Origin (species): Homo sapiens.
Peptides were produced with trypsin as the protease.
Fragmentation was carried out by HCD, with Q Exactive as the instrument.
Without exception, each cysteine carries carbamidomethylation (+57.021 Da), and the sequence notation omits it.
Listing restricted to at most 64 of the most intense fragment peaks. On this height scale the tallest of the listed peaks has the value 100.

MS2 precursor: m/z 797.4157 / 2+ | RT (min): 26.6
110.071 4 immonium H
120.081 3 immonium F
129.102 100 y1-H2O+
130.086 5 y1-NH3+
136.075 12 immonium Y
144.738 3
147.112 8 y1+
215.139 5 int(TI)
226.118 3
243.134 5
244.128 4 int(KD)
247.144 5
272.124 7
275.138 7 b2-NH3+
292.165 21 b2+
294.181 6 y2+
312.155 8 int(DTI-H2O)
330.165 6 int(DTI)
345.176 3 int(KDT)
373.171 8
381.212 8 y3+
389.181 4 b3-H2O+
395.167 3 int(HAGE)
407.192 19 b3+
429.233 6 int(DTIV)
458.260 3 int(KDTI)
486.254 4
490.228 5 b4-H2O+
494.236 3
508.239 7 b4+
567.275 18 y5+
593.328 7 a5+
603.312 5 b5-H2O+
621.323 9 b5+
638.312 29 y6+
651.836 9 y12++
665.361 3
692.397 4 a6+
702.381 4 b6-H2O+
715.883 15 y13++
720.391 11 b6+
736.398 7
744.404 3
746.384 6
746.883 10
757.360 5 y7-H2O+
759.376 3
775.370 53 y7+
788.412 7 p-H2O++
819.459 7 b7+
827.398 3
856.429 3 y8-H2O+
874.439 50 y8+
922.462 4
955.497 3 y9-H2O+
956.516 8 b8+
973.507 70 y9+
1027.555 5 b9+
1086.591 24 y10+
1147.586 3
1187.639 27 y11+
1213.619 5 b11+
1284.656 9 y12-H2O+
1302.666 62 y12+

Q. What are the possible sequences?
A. YKDTIVVHAGESFK
Estimated confidence: 99%

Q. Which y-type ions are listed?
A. y1, y2, y3, y5, y6, y7, y8, y9, y10, y11, y12 and y13.

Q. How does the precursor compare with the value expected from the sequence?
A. We calculate m/z 797.4172, so the error is -1.9 ppm.

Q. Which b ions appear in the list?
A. b2, b3, b4, b5, b6, b7, b8, b9 and b11.

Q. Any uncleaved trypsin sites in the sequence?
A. Count: 1. Location: after K2.